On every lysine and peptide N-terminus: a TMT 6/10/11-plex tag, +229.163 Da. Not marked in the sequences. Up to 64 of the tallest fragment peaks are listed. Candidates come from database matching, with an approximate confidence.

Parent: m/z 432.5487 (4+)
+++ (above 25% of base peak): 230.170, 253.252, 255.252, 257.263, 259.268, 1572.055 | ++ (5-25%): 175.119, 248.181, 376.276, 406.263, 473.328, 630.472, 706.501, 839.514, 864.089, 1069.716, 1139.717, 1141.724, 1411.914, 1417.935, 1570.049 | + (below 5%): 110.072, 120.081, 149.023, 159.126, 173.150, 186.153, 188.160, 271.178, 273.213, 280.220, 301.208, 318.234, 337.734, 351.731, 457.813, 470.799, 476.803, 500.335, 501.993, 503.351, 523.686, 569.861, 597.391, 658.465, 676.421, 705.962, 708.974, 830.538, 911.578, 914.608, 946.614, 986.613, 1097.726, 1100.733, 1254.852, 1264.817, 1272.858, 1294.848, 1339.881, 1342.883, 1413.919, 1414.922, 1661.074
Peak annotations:
- y1+, 376.276
- y2+, 473.328
- y6+, 1069.716
- b1+, 301.208
- b2+, 658.465
- b6+, 1254.852
- a1+, 273.213
- a2+, 630.472
- p++, 864.089
- tag ion, 230.170
Sequences that fit:
* AKPAAKPK (0.90)
Calculated mass: 1726.1641 Da
Mass error: +0.9 ppm
Explained intensity: 16%
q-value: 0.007
Neutral mass: 1726.166 Da
Stretches of unproven order: P3-K6

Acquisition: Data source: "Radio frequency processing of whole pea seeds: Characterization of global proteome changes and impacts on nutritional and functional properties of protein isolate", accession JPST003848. Sample: Lathyrus oleraceus subsp. oleraceus. The sample: material: seed protein isolate. Proteolytic enzyme: trypsin. Spectrometer: Q Exactive.